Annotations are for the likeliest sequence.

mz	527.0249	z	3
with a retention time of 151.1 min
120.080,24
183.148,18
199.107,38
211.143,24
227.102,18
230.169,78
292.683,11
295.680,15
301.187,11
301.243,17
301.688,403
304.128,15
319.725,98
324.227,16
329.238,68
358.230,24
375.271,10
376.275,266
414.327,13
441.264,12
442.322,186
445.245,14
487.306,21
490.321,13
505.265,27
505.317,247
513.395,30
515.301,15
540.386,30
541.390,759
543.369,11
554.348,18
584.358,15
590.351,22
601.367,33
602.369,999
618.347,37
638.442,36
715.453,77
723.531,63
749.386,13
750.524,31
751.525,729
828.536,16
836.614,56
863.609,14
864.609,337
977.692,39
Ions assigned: 183.148 internal-PL-CO; 199.107 internal-PE-CO; 211.143 internal-PL; 227.102 internal-PE; 230.169 intact tag; 292.683 y3-H2O++; 301.243 a1; 301.688 y3++; 324.227 internal-PLL; 329.238 b1; 358.230 y4++; 376.275 y1; 414.327 a2; 442.322 b2; 487.306 y2-H2O; 505.317 y2; 513.395 a3; 541.390 b3; 584.358 y3-H2O; 602.369 y3; 638.442 b4; 715.453 y4; 723.531 a5; 751.525 b5; 828.536 y5; 836.614 a6; 864.609 b6; 977.692 b7
Putative peptide: (tmt)-VLVPLLLPEK(tmt)
Confidence: confident
PTMs: a TMT 6/10/11-plex tag on the N-terminus and a TMT 6/10/11-plex tag on K10
Molecular formula: C71[13C]8H137N13[15N]2O17
Theoretical neutral mass: 1578.0526 Da
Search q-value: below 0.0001
From protein: Mannose-P-dolichol utilization defect 1 (MPDU1, A0ABI7YCC1)
Observed mass: 1578.053 Da
Order not fixed by the main ion series: none

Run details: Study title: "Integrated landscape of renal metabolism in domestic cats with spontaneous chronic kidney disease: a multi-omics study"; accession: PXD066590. Species: Felis catus. Conditions of this sample: material: kidney cortex. Cleaved with trypsin. The instrument used was Orbitrap Fusion Lumos.